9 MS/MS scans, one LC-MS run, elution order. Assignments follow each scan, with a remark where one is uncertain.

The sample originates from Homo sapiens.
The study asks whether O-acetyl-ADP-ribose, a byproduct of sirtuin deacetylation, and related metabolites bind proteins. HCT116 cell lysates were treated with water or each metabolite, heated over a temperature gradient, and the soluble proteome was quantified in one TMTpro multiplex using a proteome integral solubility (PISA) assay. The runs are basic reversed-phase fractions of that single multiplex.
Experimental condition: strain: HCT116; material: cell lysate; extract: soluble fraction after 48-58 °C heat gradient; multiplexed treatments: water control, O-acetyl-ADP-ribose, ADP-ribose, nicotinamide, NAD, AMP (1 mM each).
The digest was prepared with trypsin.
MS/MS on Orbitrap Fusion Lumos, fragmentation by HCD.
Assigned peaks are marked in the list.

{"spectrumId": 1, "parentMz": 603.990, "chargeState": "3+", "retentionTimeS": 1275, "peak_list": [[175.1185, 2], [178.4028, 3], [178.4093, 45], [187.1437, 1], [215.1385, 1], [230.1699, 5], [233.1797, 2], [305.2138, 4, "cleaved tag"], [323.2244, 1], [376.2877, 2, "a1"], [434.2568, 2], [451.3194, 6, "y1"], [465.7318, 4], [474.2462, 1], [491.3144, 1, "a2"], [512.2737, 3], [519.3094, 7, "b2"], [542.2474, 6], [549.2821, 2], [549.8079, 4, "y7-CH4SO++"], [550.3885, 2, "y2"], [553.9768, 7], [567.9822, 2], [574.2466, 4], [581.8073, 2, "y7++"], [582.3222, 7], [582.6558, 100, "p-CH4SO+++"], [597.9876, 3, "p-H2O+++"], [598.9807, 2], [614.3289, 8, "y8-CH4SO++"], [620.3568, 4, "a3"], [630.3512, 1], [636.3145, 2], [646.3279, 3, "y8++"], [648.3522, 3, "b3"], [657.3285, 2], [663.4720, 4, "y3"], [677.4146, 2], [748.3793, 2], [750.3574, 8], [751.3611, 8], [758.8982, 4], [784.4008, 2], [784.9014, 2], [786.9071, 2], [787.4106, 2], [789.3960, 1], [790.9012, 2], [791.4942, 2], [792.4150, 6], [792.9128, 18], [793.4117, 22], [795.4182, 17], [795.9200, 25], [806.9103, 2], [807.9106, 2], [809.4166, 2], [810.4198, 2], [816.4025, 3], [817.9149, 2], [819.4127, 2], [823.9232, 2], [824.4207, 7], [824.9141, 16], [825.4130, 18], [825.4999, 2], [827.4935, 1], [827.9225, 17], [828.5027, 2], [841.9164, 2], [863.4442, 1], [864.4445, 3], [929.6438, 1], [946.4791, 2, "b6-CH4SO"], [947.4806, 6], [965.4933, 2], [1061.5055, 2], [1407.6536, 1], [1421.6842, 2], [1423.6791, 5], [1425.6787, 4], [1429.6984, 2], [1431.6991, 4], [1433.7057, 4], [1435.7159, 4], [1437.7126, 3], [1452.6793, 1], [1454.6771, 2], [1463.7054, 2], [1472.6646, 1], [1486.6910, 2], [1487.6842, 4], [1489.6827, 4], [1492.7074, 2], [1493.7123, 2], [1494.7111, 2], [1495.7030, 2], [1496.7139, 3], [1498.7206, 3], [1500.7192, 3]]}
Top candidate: [+304.2071]-VDEM[+15.9949]SQDIVK[+304.2071] with a sodium ion in place of a proton (+21.982 Da) (unlocalised) - 0.35

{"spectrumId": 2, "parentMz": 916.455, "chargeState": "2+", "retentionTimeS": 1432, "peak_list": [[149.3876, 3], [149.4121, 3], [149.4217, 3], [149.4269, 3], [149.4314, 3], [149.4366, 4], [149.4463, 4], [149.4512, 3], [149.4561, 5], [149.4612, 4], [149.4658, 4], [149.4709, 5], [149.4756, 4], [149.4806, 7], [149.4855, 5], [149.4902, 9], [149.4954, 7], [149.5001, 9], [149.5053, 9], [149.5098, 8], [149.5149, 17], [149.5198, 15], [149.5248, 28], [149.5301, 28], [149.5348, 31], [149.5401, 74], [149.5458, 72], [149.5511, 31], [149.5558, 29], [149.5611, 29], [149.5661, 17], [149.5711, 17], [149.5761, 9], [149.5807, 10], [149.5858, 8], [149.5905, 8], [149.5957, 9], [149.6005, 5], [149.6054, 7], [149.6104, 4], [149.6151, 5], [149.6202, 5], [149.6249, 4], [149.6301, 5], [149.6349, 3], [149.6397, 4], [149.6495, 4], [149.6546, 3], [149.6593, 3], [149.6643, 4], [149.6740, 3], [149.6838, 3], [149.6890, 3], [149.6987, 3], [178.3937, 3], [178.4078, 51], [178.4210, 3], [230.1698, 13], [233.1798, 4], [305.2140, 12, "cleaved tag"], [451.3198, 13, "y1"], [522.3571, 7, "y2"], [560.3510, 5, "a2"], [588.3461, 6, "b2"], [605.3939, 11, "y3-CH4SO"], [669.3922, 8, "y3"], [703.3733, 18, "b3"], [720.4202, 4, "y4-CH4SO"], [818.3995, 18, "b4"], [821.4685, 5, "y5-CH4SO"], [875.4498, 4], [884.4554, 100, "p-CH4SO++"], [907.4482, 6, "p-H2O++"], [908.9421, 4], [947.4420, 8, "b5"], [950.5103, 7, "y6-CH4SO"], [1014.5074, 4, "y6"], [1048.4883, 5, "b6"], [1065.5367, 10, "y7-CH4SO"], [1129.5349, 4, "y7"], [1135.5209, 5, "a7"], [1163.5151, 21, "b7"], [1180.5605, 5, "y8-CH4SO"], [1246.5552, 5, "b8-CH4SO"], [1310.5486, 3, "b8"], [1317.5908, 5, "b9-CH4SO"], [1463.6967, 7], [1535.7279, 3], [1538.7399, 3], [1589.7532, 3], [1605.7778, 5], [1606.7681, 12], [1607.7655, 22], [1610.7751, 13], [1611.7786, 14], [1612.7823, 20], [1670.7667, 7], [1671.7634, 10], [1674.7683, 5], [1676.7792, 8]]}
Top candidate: [+304.2071]-PWDDETDM[+15.9949]AK[+304.2071] - 0.90

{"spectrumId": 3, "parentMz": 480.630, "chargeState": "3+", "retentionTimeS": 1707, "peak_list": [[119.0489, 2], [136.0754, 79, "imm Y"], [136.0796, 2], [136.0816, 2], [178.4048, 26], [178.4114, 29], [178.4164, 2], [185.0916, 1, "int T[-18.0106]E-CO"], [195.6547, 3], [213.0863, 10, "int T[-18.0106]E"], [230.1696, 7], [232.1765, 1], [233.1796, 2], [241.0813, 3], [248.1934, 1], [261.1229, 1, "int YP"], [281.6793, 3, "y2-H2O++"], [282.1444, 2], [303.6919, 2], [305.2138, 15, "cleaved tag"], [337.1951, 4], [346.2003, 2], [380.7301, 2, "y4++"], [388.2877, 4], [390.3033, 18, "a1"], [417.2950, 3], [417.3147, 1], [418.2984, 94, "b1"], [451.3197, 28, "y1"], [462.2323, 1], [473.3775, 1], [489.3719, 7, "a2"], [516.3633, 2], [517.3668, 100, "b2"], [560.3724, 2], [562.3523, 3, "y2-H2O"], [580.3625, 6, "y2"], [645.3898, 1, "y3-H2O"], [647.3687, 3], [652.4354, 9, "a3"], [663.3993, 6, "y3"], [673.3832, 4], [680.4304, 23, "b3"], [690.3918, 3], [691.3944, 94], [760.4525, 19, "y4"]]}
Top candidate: [+304.2071]-IVYPT[-18.0106]EK[+304.2071] - 0.90

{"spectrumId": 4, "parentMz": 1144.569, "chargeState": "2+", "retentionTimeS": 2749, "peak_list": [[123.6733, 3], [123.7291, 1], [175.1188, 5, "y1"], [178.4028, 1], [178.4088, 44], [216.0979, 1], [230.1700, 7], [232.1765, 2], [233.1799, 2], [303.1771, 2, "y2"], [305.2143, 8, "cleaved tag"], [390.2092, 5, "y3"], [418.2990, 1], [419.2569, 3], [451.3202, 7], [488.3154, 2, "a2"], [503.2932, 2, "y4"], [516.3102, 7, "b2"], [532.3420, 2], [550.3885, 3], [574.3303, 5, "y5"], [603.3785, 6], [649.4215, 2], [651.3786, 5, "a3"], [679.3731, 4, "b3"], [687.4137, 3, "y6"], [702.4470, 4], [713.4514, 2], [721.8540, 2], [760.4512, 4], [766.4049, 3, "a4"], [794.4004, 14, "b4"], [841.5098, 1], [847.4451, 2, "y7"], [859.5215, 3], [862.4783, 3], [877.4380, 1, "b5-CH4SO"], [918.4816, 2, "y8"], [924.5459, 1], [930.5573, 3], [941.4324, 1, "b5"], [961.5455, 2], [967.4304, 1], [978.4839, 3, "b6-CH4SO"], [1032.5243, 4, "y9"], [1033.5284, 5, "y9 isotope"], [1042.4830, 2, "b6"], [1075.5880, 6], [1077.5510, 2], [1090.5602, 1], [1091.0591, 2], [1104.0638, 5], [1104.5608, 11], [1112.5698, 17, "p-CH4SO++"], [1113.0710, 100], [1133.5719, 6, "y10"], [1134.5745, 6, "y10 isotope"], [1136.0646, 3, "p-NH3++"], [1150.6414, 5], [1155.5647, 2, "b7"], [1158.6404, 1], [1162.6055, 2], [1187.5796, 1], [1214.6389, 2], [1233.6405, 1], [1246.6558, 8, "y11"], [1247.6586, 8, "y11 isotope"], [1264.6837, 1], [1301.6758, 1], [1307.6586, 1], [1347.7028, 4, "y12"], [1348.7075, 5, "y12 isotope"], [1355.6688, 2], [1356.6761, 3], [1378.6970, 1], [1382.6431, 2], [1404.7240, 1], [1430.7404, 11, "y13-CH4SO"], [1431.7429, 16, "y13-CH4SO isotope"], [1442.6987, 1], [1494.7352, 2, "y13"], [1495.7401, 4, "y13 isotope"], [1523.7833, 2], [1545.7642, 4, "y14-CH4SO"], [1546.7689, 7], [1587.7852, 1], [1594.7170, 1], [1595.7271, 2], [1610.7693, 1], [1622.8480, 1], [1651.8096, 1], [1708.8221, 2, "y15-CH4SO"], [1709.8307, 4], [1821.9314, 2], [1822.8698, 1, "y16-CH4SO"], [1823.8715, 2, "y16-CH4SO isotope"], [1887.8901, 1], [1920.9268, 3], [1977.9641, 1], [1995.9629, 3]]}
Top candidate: [+304.2071]-PNYDM[+15.9949]TLTNAC[+57.0215]IALSQR - 0.99

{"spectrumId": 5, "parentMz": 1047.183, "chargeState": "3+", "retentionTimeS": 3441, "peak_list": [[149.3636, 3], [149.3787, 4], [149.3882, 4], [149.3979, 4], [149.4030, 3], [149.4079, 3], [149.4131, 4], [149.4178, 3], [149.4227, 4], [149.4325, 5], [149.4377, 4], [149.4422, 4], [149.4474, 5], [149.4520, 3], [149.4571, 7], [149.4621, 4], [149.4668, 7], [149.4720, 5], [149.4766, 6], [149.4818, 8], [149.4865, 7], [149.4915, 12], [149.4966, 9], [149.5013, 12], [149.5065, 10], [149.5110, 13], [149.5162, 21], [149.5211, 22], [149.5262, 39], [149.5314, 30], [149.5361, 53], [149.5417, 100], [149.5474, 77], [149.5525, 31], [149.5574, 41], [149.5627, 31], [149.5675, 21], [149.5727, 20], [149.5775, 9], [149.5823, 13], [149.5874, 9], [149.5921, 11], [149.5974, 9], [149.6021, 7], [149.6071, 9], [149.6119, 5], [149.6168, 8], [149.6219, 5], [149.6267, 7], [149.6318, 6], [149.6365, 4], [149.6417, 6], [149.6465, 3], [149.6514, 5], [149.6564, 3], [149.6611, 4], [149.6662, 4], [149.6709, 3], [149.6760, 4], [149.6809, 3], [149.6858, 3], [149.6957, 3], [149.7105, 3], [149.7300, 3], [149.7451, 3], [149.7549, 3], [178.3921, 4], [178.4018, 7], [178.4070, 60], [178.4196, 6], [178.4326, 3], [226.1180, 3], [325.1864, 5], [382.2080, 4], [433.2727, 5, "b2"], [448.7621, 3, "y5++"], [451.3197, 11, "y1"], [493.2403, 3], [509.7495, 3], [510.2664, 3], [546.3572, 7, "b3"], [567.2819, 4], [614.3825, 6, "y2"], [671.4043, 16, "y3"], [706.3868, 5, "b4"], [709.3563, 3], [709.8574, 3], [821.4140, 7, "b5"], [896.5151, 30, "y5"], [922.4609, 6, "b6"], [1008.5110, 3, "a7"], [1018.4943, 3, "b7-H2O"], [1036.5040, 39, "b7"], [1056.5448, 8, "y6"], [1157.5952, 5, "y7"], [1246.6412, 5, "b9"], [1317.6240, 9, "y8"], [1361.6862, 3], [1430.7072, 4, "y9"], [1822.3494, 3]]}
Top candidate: [+304.2071]-GALC[+57.0215]DTNPLNGQYIC[+57.0215]TC[+57.0215]PQGYK[+304.2071] isolated at M+1 - 0.98

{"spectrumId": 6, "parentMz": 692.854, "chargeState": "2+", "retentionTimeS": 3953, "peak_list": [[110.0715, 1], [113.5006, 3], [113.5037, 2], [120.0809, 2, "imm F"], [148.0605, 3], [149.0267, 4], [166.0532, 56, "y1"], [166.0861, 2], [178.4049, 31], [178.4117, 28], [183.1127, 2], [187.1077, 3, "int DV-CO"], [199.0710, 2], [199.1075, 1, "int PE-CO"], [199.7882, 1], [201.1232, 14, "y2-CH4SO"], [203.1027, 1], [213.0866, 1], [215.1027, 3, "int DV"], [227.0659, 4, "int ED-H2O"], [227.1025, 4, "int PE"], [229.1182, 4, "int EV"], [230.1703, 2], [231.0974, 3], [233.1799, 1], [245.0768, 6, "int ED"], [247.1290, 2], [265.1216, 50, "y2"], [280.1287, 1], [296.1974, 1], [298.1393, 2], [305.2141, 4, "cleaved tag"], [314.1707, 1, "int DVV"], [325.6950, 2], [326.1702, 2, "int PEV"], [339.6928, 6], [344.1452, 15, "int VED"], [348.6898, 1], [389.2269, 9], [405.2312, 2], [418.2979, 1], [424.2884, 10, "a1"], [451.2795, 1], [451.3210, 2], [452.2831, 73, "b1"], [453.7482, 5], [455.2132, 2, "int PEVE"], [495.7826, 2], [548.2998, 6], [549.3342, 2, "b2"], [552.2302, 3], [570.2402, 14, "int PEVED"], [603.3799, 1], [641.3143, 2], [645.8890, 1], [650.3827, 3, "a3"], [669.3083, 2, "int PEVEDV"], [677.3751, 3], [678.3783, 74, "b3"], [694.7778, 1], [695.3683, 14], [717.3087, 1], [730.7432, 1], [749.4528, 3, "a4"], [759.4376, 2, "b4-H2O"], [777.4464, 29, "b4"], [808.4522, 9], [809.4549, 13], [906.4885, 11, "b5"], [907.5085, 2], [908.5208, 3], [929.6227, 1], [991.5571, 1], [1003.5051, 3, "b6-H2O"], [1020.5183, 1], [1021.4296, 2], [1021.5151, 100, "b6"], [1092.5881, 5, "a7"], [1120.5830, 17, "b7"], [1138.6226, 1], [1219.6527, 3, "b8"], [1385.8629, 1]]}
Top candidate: [+304.2071]-FPEVEDVVM[+15.9949] - 0.99

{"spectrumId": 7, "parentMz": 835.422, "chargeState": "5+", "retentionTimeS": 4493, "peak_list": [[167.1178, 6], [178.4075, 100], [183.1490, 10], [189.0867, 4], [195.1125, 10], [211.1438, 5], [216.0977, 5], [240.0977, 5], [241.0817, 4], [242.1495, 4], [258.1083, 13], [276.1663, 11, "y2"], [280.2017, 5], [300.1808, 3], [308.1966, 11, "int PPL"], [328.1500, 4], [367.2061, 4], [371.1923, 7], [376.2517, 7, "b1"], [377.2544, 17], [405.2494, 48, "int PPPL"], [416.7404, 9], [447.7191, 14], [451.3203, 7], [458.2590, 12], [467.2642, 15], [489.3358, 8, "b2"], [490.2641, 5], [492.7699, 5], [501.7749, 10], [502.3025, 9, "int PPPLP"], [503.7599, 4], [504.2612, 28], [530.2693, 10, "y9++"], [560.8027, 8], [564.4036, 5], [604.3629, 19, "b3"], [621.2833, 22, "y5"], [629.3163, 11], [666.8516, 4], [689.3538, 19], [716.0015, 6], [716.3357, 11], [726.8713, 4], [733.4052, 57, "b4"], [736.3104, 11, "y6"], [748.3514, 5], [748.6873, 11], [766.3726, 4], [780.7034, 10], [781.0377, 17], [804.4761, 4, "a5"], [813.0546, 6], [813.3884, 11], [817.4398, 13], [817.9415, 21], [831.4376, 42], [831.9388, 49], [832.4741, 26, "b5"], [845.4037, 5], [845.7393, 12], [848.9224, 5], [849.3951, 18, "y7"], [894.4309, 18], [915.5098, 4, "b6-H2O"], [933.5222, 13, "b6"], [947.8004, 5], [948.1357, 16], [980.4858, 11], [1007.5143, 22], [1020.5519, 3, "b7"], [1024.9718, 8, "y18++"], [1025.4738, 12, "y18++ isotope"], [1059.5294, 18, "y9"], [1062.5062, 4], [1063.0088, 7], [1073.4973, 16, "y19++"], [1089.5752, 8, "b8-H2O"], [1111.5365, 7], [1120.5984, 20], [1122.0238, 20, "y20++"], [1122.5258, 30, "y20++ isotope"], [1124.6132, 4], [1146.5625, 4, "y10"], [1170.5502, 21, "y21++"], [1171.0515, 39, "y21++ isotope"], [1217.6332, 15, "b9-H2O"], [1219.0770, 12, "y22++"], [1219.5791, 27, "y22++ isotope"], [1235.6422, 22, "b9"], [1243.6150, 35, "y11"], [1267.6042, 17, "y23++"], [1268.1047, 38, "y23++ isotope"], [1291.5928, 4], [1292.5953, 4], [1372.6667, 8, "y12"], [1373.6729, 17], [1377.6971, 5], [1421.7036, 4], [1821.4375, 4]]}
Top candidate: [+304.2071]-ALDEVTSSQPPPLPPPPPPAQETQEPSPILDSEETR, carrying a sodium ion in place of a proton (+21.982 Da) at an undetermined site - 0.90

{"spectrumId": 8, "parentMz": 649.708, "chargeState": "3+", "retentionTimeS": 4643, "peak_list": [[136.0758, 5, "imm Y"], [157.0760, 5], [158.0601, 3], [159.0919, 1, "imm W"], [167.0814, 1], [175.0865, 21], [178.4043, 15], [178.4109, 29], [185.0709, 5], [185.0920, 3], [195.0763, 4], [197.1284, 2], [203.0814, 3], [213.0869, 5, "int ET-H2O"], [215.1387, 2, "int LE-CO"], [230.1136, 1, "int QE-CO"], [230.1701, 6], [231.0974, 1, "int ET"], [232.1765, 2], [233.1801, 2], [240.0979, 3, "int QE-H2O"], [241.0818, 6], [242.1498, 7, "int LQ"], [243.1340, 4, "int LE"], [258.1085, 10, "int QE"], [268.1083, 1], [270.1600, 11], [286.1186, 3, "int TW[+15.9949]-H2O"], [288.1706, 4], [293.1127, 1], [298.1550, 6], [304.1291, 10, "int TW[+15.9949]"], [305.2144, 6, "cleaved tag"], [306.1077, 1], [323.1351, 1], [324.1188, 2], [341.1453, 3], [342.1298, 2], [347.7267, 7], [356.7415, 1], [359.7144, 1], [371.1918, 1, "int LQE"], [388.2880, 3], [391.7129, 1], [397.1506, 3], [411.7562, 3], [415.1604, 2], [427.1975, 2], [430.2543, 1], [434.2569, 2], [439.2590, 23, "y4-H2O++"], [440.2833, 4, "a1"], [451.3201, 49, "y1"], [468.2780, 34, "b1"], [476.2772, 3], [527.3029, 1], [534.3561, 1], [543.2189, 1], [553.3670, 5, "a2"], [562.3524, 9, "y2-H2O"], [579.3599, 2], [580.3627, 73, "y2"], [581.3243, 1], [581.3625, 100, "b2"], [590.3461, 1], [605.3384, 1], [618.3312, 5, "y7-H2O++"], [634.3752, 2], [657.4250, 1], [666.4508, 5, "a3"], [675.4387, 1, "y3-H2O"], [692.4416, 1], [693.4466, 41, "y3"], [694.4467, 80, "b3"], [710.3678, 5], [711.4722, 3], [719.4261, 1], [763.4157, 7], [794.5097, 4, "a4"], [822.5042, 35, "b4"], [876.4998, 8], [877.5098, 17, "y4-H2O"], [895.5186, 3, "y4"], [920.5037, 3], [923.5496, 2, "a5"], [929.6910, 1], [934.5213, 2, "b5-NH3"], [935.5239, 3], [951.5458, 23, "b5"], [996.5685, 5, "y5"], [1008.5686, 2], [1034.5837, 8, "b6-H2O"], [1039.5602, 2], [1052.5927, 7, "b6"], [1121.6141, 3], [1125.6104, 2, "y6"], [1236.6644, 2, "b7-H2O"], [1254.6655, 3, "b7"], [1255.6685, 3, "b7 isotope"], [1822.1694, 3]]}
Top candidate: [+304.2071]-YLLQETW[+15.9949]LEK[+304.2071] - 0.90

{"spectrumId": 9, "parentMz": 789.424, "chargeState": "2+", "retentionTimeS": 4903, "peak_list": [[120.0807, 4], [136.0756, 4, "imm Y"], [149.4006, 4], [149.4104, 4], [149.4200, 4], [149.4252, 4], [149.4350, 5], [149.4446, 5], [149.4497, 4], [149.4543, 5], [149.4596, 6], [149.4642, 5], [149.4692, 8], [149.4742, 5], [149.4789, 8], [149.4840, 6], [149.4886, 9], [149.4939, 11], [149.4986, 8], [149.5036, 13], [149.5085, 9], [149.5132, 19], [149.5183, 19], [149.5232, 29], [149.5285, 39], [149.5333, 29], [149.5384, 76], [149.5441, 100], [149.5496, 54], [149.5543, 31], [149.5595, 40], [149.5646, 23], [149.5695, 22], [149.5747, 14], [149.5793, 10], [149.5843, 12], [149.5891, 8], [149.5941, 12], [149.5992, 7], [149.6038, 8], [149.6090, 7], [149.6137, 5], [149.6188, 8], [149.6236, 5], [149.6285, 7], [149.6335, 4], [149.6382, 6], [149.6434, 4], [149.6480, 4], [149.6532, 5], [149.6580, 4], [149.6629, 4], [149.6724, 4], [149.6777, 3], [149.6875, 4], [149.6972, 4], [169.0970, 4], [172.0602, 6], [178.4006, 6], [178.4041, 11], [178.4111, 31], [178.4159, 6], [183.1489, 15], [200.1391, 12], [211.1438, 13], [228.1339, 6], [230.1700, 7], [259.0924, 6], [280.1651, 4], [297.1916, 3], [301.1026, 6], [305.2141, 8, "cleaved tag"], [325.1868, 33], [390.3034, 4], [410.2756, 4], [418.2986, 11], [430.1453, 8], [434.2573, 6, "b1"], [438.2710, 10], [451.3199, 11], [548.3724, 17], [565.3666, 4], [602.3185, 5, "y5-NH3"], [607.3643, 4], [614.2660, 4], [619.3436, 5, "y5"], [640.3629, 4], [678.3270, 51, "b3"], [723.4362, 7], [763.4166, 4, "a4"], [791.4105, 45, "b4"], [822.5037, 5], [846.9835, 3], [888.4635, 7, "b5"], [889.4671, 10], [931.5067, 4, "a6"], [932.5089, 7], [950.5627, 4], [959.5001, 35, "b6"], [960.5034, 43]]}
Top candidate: [+304.2071]-EEDIPAPLNLY - 0.40